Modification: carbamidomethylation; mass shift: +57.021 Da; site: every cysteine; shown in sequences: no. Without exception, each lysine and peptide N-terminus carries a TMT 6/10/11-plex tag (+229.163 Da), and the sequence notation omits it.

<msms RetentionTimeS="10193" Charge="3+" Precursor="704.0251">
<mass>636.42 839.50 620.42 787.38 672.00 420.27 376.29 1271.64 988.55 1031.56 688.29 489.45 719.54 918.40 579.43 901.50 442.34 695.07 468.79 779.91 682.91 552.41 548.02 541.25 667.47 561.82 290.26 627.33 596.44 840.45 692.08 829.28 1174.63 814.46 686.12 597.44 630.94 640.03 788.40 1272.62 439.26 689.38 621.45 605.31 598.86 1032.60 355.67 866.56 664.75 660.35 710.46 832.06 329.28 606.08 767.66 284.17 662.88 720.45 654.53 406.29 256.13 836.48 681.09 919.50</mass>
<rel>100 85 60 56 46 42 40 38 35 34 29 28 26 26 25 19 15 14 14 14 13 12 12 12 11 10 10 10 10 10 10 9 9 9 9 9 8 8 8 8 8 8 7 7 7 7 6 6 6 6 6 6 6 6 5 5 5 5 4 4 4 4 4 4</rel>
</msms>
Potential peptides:
1. VLHMEPWSSFDIYTR - 99%
Formula: C95[13C]4H145N22[15N]O26S; Precursor error: -1.0 ppm; Share of listed intensity explained: 52%; Backbone bonds with an ion: 13 of 14; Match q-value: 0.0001; Source protein: Dimethyladenosine transferase 2, mitochondrial (TFB2M, Q9H5Q4); Position in protein: 262-276; Neutral mass: 2109.053 Da; Order not fixed by the main ion series: T14-R15
Labelled peaks:
  636.42 y10++
  839.50 b5
  420.27 b5++
  1271.64 y10
  988.55 y8
  918.40 b13++
  579.43 b3
  901.50 y7
  442.34 b2
  468.79 b6++
  779.91 b11++
  552.41 y4
  667.47 y5
  561.82 b7++
  290.26 b3++
  627.33 y10-H2O++
  596.44 b8-H2O++
  840.45 b5 isotope
  692.08 y11-H2O++
  1174.63 y9
  814.46 y6
  640.03 b9-H2O++
  1272.62 y10 isotope
  439.26 y3
  605.31 b8++
  355.67 b4++
  710.46 b4
  329.28 b1
  836.48 b12++

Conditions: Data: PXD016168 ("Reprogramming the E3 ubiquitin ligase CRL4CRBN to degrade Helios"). The analysed material came from Homo sapiens. Experimental condition: run type: fraction series; strain: Jurkat; material: cells; health: T-cell acute lymphoblastic leukemia cell line; time: 4 hours; tmt channels: vehicle (DMSO) x3, ALV1 1 µM, ALV2 1 µM; fraction: 8. Proteins were cut into peptides with trypsin. Spectra were recorded on Orbitrap Fusion Lumos using CID fragmentation. The fragment scans are low resolution (about ±0.5 m/z).